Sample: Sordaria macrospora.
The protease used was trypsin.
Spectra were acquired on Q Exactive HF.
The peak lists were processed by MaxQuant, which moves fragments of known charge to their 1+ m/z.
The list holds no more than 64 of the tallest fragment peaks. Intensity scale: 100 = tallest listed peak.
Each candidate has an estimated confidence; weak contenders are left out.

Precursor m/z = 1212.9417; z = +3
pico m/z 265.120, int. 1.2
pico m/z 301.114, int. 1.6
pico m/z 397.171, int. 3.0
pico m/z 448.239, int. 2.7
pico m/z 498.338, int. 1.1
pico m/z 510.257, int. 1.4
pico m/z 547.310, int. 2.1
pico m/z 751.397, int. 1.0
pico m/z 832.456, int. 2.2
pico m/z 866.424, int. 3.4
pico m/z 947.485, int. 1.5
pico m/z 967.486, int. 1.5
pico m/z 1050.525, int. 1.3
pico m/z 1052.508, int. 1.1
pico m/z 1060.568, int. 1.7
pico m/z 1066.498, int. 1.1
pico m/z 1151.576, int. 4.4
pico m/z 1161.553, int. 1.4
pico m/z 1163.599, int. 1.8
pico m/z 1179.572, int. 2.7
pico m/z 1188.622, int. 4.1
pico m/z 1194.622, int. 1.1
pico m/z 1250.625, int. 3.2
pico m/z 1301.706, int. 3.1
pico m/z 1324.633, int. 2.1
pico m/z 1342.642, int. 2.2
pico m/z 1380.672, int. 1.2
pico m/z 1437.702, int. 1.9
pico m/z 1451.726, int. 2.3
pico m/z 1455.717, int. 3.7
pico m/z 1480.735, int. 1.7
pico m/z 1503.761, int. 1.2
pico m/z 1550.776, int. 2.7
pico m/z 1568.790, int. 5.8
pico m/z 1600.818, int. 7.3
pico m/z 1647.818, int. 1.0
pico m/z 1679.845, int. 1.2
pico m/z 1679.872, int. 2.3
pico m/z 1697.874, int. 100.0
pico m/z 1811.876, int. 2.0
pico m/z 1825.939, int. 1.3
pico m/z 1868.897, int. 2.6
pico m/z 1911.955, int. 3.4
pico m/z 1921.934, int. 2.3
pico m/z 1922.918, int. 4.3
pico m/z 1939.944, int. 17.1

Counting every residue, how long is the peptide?
Length: 33 residues.

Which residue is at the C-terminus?
Lysine, symbol K.

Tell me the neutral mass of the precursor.
Taking the proton mass 1.00728 off the m/z and then multiplying by 3 gives 3635.803 Da.

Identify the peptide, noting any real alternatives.
EYPVPEHVDIYLLNEGAPPSDLGALDWVVTEAK [firm]

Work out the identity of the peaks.
a2: 265.12
internal NEG: 301.11
internal PPSD: 397.17
y4: 448.24
internal PPSDL: 510.26
y5: 547.31
y7: 832.46
y8: 947.49
y9: 1060.57
b9: 1066.50
a10: 1151.58
b10-18: 1161.55
b10: 1179.57
y11: 1188.62
y12: 1301.71
b11-18: 1324.63
b11: 1342.64
b12-18: 1437.70
b12: 1455.72
y14: 1503.76
b13-18: 1550.78
b13: 1568.79
y15: 1600.82
y16-18: 1679.87
y16: 1697.87
b15: 1811.88
y18: 1825.94
b16: 1868.90
a17: 1911.96
b17-18: 1921.93
b17-17: 1922.92
b17: 1939.94